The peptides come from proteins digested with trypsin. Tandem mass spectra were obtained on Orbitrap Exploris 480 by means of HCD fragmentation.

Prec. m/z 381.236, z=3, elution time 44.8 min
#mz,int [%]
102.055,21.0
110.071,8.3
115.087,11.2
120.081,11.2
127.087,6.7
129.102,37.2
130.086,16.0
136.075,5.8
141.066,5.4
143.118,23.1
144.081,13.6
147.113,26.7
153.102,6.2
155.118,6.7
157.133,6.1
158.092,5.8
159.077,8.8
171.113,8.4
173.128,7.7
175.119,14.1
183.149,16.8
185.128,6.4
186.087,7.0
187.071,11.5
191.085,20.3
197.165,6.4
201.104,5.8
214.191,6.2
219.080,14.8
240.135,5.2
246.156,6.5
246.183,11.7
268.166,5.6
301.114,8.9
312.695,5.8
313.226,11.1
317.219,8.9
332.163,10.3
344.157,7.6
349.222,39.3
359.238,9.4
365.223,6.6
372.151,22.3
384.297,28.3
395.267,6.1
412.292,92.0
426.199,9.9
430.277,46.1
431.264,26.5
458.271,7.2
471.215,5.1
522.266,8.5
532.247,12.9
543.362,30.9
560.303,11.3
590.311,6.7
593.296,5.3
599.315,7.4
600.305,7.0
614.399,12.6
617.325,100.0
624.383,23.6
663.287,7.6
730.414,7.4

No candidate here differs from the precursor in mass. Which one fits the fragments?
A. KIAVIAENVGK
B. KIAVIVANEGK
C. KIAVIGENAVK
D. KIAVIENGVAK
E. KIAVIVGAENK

C fits best.

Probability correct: 0.99
Peak identities: 617.33 = y_6; 412.29 = b_4; 129.10 = y_1-H2O; 384.30 = a_4; 147.11 = y_1; 431.26 = y_4; 372.15 = GENA internal; 102.06 = immonium E; 130.09 = y_1-NH3; 246.18 = y_2; 560.30 = y_5; 313.23 = b_3; 301.11 = GEN internal; 317.22 = y_3; 599.32 = y_6-H2O; 730.41 = y_7; 600.31 = y_6-NH3; 214.19 = a_2; 395.27 = b_4-NH3
Likely interfering peptide: M[+15.9949]AIAIAR/2 at m/z 381.22, with 175.12 = y_1; 219.08 = b_2; 246.16 = y_2; 332.16 = b_3; 359.24 = y_3; 430.28 = y_4; 543.36 = y_5; 614.40 = y_6